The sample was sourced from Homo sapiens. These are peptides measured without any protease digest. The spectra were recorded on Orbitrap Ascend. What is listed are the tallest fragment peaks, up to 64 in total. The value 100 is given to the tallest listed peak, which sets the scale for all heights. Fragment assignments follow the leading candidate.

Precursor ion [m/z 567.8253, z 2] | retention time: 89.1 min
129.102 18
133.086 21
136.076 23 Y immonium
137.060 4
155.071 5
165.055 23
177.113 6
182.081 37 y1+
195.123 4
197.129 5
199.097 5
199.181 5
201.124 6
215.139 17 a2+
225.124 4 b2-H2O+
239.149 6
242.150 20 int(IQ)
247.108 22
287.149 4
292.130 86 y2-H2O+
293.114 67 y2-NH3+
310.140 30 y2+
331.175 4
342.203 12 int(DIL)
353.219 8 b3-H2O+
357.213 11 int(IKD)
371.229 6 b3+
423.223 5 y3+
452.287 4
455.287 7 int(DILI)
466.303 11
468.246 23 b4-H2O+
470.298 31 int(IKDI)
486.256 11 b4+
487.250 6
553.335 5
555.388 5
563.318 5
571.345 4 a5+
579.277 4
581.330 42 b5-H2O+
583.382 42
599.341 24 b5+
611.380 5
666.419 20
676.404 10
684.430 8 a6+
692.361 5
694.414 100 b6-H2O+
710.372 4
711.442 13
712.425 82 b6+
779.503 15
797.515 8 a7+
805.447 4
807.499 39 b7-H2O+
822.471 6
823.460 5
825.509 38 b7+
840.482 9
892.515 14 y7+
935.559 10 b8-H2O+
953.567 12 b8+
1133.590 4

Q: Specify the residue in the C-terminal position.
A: Tyrosine (Y).

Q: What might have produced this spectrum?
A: EIKDILIQY (99%)

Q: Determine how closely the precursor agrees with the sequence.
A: Compared with the calculated m/z (567.8239), the error amounts to +2.5 ppm.

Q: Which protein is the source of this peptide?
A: Small ribosomal subunit protein uS9 (RPS16, P62249), residues 107 to 115.

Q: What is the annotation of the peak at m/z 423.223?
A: m/z 423.223 is y3+: the last 3 residues (IQY), charge 1+.

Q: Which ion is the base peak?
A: The ion b6-H2O+ gives the peak at m/z 694.414; it corresponds to the first 6 residues (EIKDIL), charge 1+ after loss of water.